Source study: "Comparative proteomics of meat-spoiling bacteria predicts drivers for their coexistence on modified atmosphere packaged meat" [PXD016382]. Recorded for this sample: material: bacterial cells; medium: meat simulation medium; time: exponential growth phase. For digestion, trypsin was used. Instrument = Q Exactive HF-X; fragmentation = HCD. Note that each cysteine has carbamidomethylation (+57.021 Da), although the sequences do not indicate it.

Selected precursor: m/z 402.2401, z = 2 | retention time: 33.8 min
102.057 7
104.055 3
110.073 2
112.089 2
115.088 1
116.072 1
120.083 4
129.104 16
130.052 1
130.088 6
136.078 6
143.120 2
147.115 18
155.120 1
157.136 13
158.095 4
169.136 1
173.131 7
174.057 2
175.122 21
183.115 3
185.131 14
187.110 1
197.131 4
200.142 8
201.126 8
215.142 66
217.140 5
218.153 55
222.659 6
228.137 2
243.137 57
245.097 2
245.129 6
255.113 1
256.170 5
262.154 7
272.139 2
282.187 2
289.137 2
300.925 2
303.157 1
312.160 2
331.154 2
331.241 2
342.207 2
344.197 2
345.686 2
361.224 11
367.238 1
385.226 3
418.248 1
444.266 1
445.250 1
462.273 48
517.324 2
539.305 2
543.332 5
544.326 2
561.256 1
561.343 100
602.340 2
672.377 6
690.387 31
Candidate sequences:
- LEVTVSR [99%]
PTMs: none
Theoretical neutral mass: 802.4549 Da
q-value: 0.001
Precursor neutral mass: 802.466 Da
Matched peaks: 102.06 is immonium E; 112.09 is immonium R-NH3; 158.10 is y1-NH3; 173.13 is VT-CO internal; 175.12 is y1; 183.12 is VT-H2O internal; 187.11 is VS internal; 201.13 is VT internal; 215.14 is a2; 243.14 is b2; 245.13 is y2-NH3; 262.15 is y2; 342.21 is b3; 344.20 is y3-NH3; 361.22 is y3; 444.27 is y4-H2O; 445.25 is y4-NH3; 462.27 is y4; 543.33 is y5-H2O; 561.34 is y5; 672.38 is y6-H2O; 690.39 is y6